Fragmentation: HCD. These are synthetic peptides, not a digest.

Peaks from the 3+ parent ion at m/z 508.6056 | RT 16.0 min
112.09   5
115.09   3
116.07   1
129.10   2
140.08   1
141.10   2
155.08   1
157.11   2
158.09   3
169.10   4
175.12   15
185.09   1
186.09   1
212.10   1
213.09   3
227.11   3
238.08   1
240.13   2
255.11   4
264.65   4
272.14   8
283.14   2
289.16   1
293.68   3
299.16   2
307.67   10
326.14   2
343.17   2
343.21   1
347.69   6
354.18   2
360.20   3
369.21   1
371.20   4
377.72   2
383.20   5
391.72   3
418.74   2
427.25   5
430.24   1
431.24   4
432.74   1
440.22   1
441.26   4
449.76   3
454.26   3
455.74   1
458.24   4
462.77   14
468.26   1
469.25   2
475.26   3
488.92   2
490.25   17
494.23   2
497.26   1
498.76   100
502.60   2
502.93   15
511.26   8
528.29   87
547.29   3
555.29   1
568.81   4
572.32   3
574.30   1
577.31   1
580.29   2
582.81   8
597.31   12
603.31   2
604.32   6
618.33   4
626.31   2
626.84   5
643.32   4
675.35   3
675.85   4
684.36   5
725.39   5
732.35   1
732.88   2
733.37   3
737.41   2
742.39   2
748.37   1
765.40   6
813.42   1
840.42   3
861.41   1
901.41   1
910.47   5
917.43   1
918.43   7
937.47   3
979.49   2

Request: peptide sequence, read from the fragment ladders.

In neutral form, the 3+ precursor at m/z 508.6056 has a mass of 1522.795 Da.

y ions read from the C-terminal end; the starting point is water plus a proton (19.018):
y1 175.12: +156.10 = R
y2 289.16: +114.04 = N
y3 360.20: +71.04 = A
y4 431.24: +71.04 = A
y5 528.29: +97.05 = P
y6 643.32: +115.03 = D
y7 742.39: +99.07 = V
y8 813.42: +71.03 = A
y9 910.47: +97.05 = P
Taking the last y ion from MH+ leaves 613.33 = an unread stretch

The b series is read from the N-terminus and starts from a proton (1.007):
b2 272.14: +271.13 = tentatively D + R, order unknown
b3 371.20: +99.06 = V
b4 458.24: +87.04 = S

Joining the ladders at b 458.24 and y 910.47: 156.10 = R

Reading, N- to C-terminus: <271.13>VSRPAVDPAANR (unresolved stretches are given as masses).

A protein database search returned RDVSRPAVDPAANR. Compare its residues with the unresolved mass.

271.13: RD, 271.128 by calculation
The peptide's calculated mass is 1522.796 Da.

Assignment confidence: 99%
Fragment annotation: 112.09 -> Imm-R-NH3, 141.10 -> internal PA-CO, 157.11 -> y1-H2O, 158.09 -> y1-NH3, 169.10 -> internal PA, 175.12 -> y1, 185.09 -> internal DP-CO, 186.09 -> internal AN, 213.09 -> internal DP, 240.13 -> internal PAA, 255.11 -> b2-NH3, 264.65 -> y5²⁺, 272.14 -> b2, 289.16 -> y2, 299.16 -> b5-NH3²⁺, 307.67 -> b5²⁺, 343.17 -> y3-NH3, 343.21 -> a3, 347.69 -> b6-NH3²⁺, 354.18 -> b3-NH3, 360.20 -> y3, 371.20 -> b3, 383.20 -> internal PAVD, 391.72 -> b7²⁺, 430.24 -> a4, 431.24 -> y4, 432.74 -> b8-NH3²⁺, 440.22 -> b4-H2O, 455.74 -> y9²⁺, 458.24 -> b4, 490.25 -> b9-NH3²⁺, 498.76 -> b9²⁺, 502.60 -> precursor-H2O³⁺, 502.93 -> precursor-NH3³⁺, 511.26 -> y5-NH3, 528.29 -> y5, 547.29 -> b10²⁺, 574.30 -> b11-NH3²⁺, 577.31 -> y11²⁺, 582.81 -> b11²⁺, 597.31 -> b5-NH3, 618.33 -> b12²⁺, 626.84 -> y12²⁺, 643.32 -> y6, 675.35 -> b13²⁺, 675.85 -> y13-NH3²⁺, 684.36 -> y13²⁺, 742.39 -> y7, 765.40 -> b7-NH3, 813.42 -> y8, 910.47 -> y9, 979.49 -> b9-NH3